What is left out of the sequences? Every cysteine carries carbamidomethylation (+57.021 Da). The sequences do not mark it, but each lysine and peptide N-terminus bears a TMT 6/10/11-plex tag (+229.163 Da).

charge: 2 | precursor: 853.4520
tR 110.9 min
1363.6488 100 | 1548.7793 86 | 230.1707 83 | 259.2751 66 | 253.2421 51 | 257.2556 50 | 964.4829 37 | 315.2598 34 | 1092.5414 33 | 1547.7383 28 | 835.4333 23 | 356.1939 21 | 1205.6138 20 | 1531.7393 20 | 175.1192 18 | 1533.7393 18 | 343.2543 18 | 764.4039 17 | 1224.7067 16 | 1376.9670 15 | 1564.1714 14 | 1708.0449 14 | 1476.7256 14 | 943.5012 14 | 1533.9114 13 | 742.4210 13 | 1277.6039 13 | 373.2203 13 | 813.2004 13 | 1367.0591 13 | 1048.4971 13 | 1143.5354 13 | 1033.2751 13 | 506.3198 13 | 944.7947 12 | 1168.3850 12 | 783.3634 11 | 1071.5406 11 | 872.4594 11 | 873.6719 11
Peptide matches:
  IYEEAEQIQPTR [0.99]
Modified residues: only the fixed ones; Molecular formula: C72[13C]4H121N18[15N]O25; Theoretical neutral mass: 1704.8886 Da; Backbone bonds with an ion: 9 of 11; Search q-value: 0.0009; Source protein: Dynein heavy chain, axonemal (MGAL_10B018576, A0A8B6FGA8); Organism: Mytilus galloprovincialis; Precursor neutral mass: 1704.889 Da
Peaks accounted for: 175.1192 (y1), 230.1707 (intact tag), 315.2598 (a1), 343.2543 (b1), 356.1939 (y3-NH3), 373.2203 (y3), 506.3198 (b2), 742.4210 (y6), 764.4039 (b4), 835.4333 (b5), 964.4829 (b6), 1071.5406 (y9), 1092.5414 (b7), 1363.6488 (y11)

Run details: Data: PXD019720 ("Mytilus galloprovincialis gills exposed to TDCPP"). Organism(s): Mytilus galloprovincialis. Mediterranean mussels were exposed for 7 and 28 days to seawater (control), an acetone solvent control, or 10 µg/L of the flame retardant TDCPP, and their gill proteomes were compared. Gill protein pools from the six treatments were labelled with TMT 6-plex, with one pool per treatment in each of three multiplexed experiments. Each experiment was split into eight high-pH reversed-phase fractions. Experimental condition: run type: fraction series; material: gills; mixed conditions: control, solvent control (acetone) and TDCPP 10 µg/L at 7 and 28 days; extract: high pH reversed-phase peptide fraction; fraction: fraction 1. The protease used was trypsin. Instrument for these spectra: LTQ Orbitrap Elite.